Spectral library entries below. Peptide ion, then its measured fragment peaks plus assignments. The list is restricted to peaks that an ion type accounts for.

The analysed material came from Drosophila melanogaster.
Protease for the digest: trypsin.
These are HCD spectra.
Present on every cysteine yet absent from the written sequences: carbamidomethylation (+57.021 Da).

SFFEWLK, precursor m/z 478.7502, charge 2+
(120.081, 44)[immonium F]  (129.103, 7)[y1-H2O]  (130.087, 3)[y1-NH3]  (147.113, 12)[y1]  (159.092, 20)[immonium W]  (207.114, 100)[a2]
(235.108, 8)[b2]  (260.198, 7)[y2]  (272.176, 4)[int(WL-CO)]  (277.119, 12)[int(FE)]  (300.174, 4)[int(WL)]  (316.130, 4)[int(EW)]
(446.278, 17)[y3]  (463.200, 18)[int(FEW)]  (557.310, 3)[y4-H2O]  (575.322, 9)[y4]  (722.390, 42)[y5]
Confidence: 0.99

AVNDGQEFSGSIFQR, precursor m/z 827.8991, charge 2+
(120.082, 7)[immonium F]  (143.118, 56)[a2]  (171.113, 38)[b2]  (175.120, 25)[y1]  (186.088, 6)[int(GQ)]  (230.078, 23)[int(ND)]
(285.157, 12)[b3]  (287.100, 10)[int(NDG)]  (301.115, 6)[int(DGQ)]  (303.178, 16)[y2]  (400.185, 10)[b4]  (415.159, 11)[int(NDGQ)]
(450.247, 39)[y3]  (563.332, 14)[y4]  (650.364, 13)[y5]  (707.386, 48)[y6]  (794.419, 97)[y7]  (941.488, 100)[y8]
(1052.522, 12)[y9-H2O]  (1070.531, 94)[y9]  (1181.573, 7)[y10-NH3]  (1198.587, 21)[y10]  (1238.584, 6)[y11-NH3]  (1255.611, 40)[y11]
(1370.638, 21)[y12]  (1484.680, 15)[y13]
Confidence: 0.99

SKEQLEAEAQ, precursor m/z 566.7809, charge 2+
(101.072, 9)[immonium Q]  (102.056, 14)[immonium E]  (129.067, 5)[y1-H2O]  (130.051, 62)[y1-NH3]  (147.077, 100)[y1]  (200.104, 6)[y2-H2O]
(201.088, 35)[y2-NH3]  (216.135, 10)[b2]  (218.115, 55)[y2]  (272.125, 5)[int(AEA)]  (327.168, 6)[b3-H2O]  (329.147, 5)[y3-H2O]
(345.178, 6)[b3]  (353.183, 5)[int(EQL-H2O)]  (371.195, 6)[int(EQL)]  (456.211, 4)[b4-NH3]  (473.238, 5)[b4]  (569.298, 6)[b5-NH3]
(586.322, 6)[b5]  (698.345, 5)[b6-NH3]  (715.366, 9)[b6]  (786.403, 11)[b7]  (897.434, 4)[b8-H2O]  (915.447, 18)[b8]
(986.486, 13)[b9]
Confidence: 0.99

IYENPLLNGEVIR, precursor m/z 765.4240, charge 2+
(136.076, 66)[immonium Y]  (175.120, 24)[y1]  (183.150, 14)[int(PL-CO)]  (211.144, 15)[int(PL)]  (213.161, 11)[int(VI)]  (229.119, 11)[int(EV)]
(244.094, 11)[int(EN)]  (249.161, 68)[a2]  (277.155, 32)[b2]  (286.140, 17)[int(GEV)]  (406.198, 15)[b3]  (407.158, 10)[int(YEN)]
(573.339, 21)[y5]  (687.381, 43)[y6]  (800.467, 40)[y7]  (913.547, 15)[y8]  (1010.603, 100)[y9]  (1124.645, 31)[y10]
(1253.688, 38)[y11]
Confidence: 0.99

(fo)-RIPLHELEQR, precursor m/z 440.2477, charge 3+
(101.072, 3)[immonium Q]  (102.056, 5)[immonium E]  (110.072, 100)[immonium H]  (158.093, 4)[y1-NH3]  (175.120, 11)[y1]  (185.104, 5)[b1]
(267.110, 4)[int(HE)]  (286.153, 4)[y2-NH3]  (298.189, 13)[b2]  (303.179, 24)[y2]  (323.197, 15)[b5 2+]  (387.718, 16)[b6 2+]
(406.208, 10)[y6 2+]  (432.222, 12)[y3]  (480.332, 37)[a4]  (508.327, 78)[b4]  (545.307, 35)[y4]  (645.386, 6)[b5]
(656.340, 7)[y5-H2O]  (674.350, 47)[y5]  (811.408, 8)[y6]
Confidence: 0.85